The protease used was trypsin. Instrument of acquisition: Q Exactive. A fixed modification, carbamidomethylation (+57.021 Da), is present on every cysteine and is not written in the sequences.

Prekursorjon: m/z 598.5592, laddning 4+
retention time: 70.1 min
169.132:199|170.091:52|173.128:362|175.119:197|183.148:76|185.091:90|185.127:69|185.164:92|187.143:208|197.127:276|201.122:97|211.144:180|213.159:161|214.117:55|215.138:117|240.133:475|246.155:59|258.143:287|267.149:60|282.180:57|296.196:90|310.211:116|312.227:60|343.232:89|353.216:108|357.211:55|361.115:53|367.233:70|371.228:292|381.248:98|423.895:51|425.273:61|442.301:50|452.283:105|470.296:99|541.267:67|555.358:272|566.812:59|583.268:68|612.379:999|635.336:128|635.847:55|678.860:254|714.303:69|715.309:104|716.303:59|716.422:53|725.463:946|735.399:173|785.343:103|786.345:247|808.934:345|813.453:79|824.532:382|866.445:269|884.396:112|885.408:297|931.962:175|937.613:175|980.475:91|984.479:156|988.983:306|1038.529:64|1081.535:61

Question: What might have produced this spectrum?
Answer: ITTVNMDFLSHYRPQTNVVR (confidence 99%)

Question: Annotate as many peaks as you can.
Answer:
175.119	y1
187.143	a2
197.127	b2-H2O
215.138	b2
361.115	internal NMD
423.895	y10^3+
566.812	y9^2+
635.336	y10^2+
678.860	y11^2+
735.399	y12^2+
808.934	y13^2+
813.453	y7
866.445	y14^2+
931.962	y15^2+
980.475	y16-NH3^2+
988.983	y16^2+
1038.529	y17^2+
Likely co-fragmented peptide: ASVLVLGPLVAR, charge 2, m/z 597.88; its peaks: y2 246.155, b3 258.143, b4 371.228, b5 470.296, y5 555.358, y6 612.379, y7 725.463, y8 824.532, y9 937.613